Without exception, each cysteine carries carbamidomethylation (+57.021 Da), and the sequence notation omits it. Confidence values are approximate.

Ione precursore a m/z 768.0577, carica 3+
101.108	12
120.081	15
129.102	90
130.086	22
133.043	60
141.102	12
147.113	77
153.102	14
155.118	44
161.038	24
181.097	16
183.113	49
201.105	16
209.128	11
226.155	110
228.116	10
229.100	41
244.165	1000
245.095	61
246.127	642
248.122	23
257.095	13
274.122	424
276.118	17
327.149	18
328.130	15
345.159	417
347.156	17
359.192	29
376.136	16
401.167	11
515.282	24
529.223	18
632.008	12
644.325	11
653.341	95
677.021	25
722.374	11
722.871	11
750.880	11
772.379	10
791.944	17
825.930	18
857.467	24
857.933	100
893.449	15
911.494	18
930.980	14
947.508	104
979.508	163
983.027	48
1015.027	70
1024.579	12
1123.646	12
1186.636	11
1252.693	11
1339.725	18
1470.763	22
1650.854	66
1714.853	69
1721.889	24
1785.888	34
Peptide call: CLAPM(ox)MSEVIRILQEGVDPK [fairly confident, 85%]; else CLAPMM(ox)SEVIRILQEGVDPK [doubtful, 15%]
Positional isomers that this scan does not fully resolve.
Modifications: oxidation on M5 | Chemical formula: C98H168N26O31S3 | Theoretical neutral mass: 2301.1531 Da | Precursor error: -0.8 ppm | Intensity explained: 81% | Backbone bonds with an ion: 11 of 19 | Source protein: Trifunctional enzyme subunit alpha, mitochondrial (HADHA, P40939) | Protein's organism: Homo sapiens | Residues whose order the peaks leave open: C1-L2, S7-L13, G16-V17
Fragment assignments (first sequence):
244.165,y_2
246.127,a_2
274.122,b_2
345.159,b_3
979.508,y_17^2
226.155,y_2-H2O
947.508,y_17-CH4SO^2
653.341,y_17^3
129.102,y_1-H2O
147.113,y_1
1015.027,y_18^2
245.095,PM(ox) internal
133.043,a_1
983.027,y_18-CH4SO^2
359.192,y_3
677.021,y_18^3
515.282,y_5
857.467,y_15^2
130.086,y_1-NH3
327.149,b_3-H2O
791.944,y_14^2
376.136,PM(ox)M internal
930.980,y_16^2
101.108,imm(K)
401.167,EGVD internal
644.325,y_6
772.379,y_7

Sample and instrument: Sample source (organism): Homo sapiens. Conditions of this sample: method: Q Exactive, LC-MS/MS. Digestion of the proteins employed trypsin. The data were collected using HCD fragmentation.